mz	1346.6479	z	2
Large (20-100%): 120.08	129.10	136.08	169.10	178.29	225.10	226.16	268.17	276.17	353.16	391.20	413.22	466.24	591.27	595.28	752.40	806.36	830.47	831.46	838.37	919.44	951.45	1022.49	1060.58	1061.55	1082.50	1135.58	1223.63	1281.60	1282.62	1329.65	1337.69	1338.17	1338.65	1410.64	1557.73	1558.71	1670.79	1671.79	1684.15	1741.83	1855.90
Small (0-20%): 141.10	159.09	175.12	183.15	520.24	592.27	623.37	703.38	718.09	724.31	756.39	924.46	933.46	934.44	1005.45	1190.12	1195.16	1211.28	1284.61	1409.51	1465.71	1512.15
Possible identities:
1) SHQLEENIALFEAQYLSQAEDTR (99%)
PTMs: none
Molecular formula: C116H178N32O42
Calculated monoisotopic mass: 2691.2776 Da
Cleavages seen: 18 of 22
From protein: Coiled-coil domain-containing protein 40 (Ccdc40, Q8BI79)
Position in protein: 500-522
Organism: Mus musculus
Order not fixed by the main ion series: S1-H2, E6-N7, A13-Q14, S17-Q18
Peak annotations:
120.08	immonium F
136.08	immonium Y
175.12	y1
225.10	b2
276.17	y2
353.16	b3
391.20	y3
466.24	b4
520.24	y4
591.27	y5
595.28	b5
806.36	y7
838.37	b7
919.44	y8
934.44	b8-17
951.45	b8
1005.45	b9-17
1022.49	b9
1082.50	y9
1135.58	b10
1281.60	y11
1282.62	b11
1410.64	y12
1465.71	b13-17
1557.73	y13
1670.79	y14
1671.79	y14+i
1741.83	y15

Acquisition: The sample under study is from Mus musculus. Digested with trypsin. Acquired on LTQ Orbitrap Elite with HCD.